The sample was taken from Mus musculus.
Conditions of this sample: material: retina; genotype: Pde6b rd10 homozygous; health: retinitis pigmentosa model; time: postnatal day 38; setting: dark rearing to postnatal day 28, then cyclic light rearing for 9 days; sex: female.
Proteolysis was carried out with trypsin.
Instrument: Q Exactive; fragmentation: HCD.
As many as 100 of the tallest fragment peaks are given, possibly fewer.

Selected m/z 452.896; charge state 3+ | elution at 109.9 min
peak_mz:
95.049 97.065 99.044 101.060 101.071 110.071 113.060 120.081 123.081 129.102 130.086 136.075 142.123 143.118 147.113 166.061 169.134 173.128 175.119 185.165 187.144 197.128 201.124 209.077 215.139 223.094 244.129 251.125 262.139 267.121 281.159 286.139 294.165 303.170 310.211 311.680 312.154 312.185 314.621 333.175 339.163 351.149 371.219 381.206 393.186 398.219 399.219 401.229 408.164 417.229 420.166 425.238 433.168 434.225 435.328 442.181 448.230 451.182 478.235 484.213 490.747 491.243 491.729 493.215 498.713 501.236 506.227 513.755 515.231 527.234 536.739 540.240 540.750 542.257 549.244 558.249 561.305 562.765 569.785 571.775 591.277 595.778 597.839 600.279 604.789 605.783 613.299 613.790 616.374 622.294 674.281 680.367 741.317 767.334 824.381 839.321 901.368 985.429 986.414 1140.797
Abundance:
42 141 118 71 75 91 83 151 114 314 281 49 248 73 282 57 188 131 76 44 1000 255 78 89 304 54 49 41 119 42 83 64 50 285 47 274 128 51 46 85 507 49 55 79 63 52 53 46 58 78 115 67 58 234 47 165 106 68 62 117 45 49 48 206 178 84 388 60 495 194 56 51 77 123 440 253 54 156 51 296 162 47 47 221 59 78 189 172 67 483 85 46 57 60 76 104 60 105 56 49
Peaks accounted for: Imm-F 120.081 | y1-H2O 129.102 | y1-NH3 130.086 | y1 147.113 | a2 187.144 | b2-H2O 197.128 | b2 215.139 | y2-H2O 244.129 | y2 262.139 | b3-H2O 310.211 | y3 333.175 | y7-H2O(2+) 408.164 | y4 434.225 | y9-H2O(2+) 506.227 | y9(2+) 515.231 | y10-H2O(2+) 562.765 | y10(2+) 571.775 | y11-H2O(2+) 613.299 | y11-NH3(2+) 613.790 | y11(2+) 622.294 | y6 680.367 | b7 824.381
Best candidate: ITLPVDFVTADK plus a calcium ion in place of two protons (+37.947 Da), site not determined
Conf.: high, 90%
Protein match: Phosphoglycerate kinase 1 (Pgk1, P09411)
Protein positions: 280-291
Protein's organism: Mus musculus
Neutral mass: 1355.666 Da